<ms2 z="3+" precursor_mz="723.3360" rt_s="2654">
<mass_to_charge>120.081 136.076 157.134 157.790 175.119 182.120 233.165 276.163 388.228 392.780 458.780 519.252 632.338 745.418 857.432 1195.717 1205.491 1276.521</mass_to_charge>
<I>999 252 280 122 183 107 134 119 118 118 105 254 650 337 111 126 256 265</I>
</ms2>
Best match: AIYEHTEDMDAFILNETR - 90%
Modified residues: none; Formula: C94H142N24O33S; Calculated monoisotopic mass: 2166.9892 Da; Share of listed intensity explained: 79%; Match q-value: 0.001; Specificity: one end was not made by the enzyme; Order not shown by the fragments: A1-D10, N15-E16
Peaks accounted for:
| m/z | ion |
|---|---|
| 120.081 | Imm-F |
| 632.338 | y5 |
| 745.418 | y6 |
| 157.134 | a2 |
| 1276.521 | b11 |
| 1205.491 | b10 |
| 519.252 | y4 |
| 136.076 | Imm-Y |
| 175.119 | y1 |
| 276.163 | y2 |

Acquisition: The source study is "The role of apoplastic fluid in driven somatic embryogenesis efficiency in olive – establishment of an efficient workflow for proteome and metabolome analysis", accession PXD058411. Source organism: Olea europaea subsp. europaea. Sample details: strain: cultivar Galega vulgar, embryogenic line; material: conditioned culture medium (secretome). Enzyme: trypsin. Data were collected on Orbitrap Exploris 240.